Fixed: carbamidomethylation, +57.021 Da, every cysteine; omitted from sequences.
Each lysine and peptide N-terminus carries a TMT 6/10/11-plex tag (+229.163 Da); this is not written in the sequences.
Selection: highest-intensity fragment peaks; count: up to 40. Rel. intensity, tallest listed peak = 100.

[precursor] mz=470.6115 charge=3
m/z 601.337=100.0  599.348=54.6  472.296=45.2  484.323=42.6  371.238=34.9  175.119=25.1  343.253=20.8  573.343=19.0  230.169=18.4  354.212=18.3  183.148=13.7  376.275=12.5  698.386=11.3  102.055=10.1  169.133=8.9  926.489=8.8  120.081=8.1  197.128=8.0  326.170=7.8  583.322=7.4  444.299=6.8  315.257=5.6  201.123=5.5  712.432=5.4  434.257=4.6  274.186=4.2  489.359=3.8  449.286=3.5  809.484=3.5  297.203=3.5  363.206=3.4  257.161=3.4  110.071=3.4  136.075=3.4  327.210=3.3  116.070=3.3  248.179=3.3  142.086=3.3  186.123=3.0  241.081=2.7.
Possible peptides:
1. LEEPIDLPVR [0.99]
PTMs: only the fixed ones
Share of listed intensity explained: 84%
Bond coverage: 9 of 9
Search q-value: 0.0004
Marked peaks: 102.055 -> E immonium | 169.133 -> int(PV-CO) | 175.119 -> y1 | 186.123 -> y3²⁺ | 197.128 -> int(PV) | 230.169 -> cleaved tag | 257.161 -> y2-NH3 | 274.186 -> y2 | 315.257 -> a1 | 326.170 -> int(PID) | 343.253 -> b1 | 354.212 -> y3-NH3 | 371.238 -> y3 | 444.299 -> a2 | 472.296 -> b2 | 484.323 -> y4 | 573.343 -> a3 | 583.322 -> b3-H2O | 599.348 -> y5 | 601.337 -> b3 | 698.386 -> b4 | 712.432 -> y6 | 809.484 -> y7

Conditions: The origin of the sample is Gallus gallus. Recorded for this sample: strain: specific-pathogen-free chicken; material: bursa of Fabricius; fraction: 5. Protein cleavage by trypsin. Acquisition details: instrument Q Exactive Plus, fragmentation HCD.